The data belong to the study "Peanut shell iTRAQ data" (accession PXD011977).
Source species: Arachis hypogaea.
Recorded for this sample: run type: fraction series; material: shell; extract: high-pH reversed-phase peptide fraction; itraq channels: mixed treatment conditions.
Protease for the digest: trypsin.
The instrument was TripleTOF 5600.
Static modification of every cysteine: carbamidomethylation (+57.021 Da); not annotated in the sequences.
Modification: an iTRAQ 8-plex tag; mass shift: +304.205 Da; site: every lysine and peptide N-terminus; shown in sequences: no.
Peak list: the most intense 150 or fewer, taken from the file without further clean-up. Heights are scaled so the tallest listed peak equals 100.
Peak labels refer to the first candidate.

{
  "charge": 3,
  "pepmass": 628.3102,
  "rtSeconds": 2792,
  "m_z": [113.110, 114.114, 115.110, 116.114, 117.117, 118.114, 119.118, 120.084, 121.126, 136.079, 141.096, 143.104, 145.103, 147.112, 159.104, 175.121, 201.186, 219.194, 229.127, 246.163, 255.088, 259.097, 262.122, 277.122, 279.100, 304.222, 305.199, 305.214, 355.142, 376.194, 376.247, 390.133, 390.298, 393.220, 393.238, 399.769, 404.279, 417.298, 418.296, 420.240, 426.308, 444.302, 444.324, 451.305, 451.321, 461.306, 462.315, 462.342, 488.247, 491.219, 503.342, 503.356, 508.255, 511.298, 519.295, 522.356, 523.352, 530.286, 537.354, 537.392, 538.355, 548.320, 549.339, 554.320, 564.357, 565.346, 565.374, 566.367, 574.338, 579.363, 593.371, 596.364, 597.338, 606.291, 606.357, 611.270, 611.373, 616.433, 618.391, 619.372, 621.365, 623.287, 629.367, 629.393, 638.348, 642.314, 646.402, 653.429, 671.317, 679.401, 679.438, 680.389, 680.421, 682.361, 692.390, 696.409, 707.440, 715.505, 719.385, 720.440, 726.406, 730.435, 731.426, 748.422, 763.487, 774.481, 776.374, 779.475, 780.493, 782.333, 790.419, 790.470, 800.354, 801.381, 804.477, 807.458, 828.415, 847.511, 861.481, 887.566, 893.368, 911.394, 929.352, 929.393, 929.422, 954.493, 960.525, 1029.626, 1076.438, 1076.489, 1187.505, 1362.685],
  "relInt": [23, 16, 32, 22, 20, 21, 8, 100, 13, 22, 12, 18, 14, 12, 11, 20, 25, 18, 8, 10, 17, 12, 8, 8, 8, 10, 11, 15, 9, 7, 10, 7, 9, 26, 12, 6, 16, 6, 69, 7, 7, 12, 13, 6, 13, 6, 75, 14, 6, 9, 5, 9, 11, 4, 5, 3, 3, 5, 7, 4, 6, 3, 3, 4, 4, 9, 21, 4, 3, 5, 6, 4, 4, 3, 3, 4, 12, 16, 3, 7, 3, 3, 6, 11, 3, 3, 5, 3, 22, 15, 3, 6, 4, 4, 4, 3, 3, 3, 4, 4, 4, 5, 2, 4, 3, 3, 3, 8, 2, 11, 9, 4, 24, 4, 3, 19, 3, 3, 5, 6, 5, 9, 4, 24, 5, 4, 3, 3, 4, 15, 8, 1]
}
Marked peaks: 175.121 -> y1 | 393.220 -> y3 | 508.255 -> y4 | 671.317 -> y5 | 800.354 -> y6 | 929.393 -> y7 | 1076.489 -> y8 | 418.296 -> b1 | 565.374 -> b2 | 679.401 -> b3 | 807.458 -> b4 | 229.127 -> y2-NH3 | 376.194 -> y3-NH3 | 491.219 -> y4-NH3 | 782.333 -> y6-H2O | 911.394 -> y7-H2O | 1187.505 -> y9-NH3 | 390.298 -> a1 | 779.475 -> a4 | 305.214 -> intact tag | 113.110 -> tag reporter | 114.114 -> tag reporter | 115.110 -> tag reporter | 116.114 -> tag reporter | 117.117 -> tag reporter | 118.114 -> tag reporter | 119.118 -> tag reporter
Proposed sequence: LFNQFEEYDFAR (confidence 99%)
Molecular formula: C81[13C]7H123N20[15N]O25 | Theoretical neutral mass: 1881.9204 Da | Precursor error: -6.2 ppm | Measured neutral mass: 1881.909 Da | Order not fixed by the main ion series: F10-A11